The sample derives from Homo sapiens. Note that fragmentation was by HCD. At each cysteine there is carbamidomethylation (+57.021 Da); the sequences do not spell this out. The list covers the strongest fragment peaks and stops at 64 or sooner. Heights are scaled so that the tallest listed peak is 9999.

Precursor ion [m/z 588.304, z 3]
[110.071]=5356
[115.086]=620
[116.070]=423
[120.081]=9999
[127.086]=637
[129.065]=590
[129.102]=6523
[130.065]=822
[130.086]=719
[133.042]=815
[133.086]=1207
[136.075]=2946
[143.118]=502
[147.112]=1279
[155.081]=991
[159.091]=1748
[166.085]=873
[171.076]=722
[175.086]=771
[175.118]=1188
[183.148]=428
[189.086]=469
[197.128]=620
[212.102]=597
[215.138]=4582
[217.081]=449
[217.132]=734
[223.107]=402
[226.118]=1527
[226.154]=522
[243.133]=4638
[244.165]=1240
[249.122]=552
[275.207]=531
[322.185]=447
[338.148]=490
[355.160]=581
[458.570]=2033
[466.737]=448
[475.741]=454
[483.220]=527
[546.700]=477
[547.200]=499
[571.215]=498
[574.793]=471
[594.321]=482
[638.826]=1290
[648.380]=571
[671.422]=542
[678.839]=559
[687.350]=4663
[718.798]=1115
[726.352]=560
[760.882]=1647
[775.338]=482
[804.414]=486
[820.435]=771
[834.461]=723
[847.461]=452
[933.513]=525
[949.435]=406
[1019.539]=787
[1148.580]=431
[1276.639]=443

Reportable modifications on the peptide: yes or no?
No, there is none to report.

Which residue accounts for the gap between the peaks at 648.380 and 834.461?
gap=186.081; residue=tryptophan (W); residue mass=186.079

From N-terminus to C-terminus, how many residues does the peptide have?
The peptide is 15 residues long.

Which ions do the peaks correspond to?
120.081 (Imm-F), 127.086 (PG-CO internal), 129.065 (GA internal), 129.102 (y1-H2O), 130.086 (y1-NH3), 147.112 (y1), 155.081 (PG internal), 159.091 (Imm-W), 215.138 (a2), 226.118 (PGA internal), 226.154 (y2-H2O), 243.133 (b2), 244.165 (y2), 355.160 (PGAE internal), 458.570 (y12+++), 574.793 (y9++), 638.826 (y11++), 648.380 (y5), 678.839 (y12-NH3++), 687.350 (y12++), 760.882 (y13++), 834.461 (y6), 1019.539 (y8), 1148.580 (y9), 1276.639 (y11)

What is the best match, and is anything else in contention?
  LEFPGAEGQWTRFPK 99%